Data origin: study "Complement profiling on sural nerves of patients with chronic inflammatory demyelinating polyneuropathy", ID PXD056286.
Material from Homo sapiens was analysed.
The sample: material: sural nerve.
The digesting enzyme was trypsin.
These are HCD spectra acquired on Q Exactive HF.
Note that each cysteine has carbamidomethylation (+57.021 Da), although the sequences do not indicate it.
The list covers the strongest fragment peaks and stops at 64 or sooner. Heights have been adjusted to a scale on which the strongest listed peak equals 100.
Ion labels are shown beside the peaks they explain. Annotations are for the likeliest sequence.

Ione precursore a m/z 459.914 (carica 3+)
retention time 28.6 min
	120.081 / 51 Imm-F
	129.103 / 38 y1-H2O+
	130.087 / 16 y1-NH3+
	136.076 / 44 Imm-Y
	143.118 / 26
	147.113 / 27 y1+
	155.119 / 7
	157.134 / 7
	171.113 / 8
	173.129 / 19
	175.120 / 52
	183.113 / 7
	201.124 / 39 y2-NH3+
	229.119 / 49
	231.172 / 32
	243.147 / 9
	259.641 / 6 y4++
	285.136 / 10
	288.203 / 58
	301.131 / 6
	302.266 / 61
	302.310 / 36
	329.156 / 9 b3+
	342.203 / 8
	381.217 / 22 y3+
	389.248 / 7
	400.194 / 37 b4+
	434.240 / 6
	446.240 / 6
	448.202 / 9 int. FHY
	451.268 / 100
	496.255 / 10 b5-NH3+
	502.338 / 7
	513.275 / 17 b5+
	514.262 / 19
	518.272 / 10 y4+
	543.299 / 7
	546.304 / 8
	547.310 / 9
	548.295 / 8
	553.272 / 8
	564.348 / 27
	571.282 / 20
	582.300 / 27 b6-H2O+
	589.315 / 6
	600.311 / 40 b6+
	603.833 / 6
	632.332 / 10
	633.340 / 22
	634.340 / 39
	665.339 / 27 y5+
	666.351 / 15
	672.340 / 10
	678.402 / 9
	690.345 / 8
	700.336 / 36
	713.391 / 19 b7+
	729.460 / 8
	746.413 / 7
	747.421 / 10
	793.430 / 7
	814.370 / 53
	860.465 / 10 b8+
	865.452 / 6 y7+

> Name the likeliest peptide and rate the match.
1. GRDAISIFHYAK [firm, 99%]

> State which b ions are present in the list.
b3, b4, b5, b6, b7 and b8.